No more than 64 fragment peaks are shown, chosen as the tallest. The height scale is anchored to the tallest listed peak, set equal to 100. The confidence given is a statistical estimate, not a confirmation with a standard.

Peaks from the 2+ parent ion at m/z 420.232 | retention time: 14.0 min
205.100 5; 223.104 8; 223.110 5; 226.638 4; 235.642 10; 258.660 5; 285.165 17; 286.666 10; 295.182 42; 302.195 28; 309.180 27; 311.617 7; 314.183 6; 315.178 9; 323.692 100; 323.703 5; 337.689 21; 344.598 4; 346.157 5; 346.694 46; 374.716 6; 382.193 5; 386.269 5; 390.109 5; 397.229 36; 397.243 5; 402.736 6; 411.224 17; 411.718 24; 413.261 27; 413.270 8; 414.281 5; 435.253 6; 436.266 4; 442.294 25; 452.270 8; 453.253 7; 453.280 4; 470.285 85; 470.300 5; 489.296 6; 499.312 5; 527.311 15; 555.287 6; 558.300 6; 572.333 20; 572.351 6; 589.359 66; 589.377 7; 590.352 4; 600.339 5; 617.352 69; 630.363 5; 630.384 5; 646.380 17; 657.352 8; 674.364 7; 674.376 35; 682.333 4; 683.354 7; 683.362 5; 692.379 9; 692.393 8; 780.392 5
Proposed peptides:
* RGAKGFGF 95%
Formula: C39H58N12O9; Monoisotopic mass: 838.4450 Da; Matched intensity: 47%; Bonds covered: 6 of 7; Protein: Membrane-associated guanylate kinase, WW and PDZ domain-containing protein 1 (Magi1, Q6RHR9); Species: Mus musculus
Assignments: b(5) 470.285, b(6) 617.352, a(6) 589.359, b(7) 674.376, b(6) 2+ 309.180, b(4) 413.261, parent-NH3 2+ 411.718, b(7) 2+ 337.689, a(7) 646.380, parent-H2O 2+ 411.224, b(3) 285.165, b(5) 2+ 235.642, b(7)-NH3 657.352, b(5)-H2O 452.270, b(5)-NH3 453.253, y(7) 683.354, y(5) 555.287, GAKG internal 314.183, y(2) 223.110, b(5)-H2O 2+ 226.638

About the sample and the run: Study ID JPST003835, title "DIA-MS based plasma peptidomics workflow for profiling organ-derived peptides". Organism(s): Mus musculus. Sample details: material: plasma; extract: endogenous peptide extract. Protease digestion: not performed. MS instrument: timsTOF HT.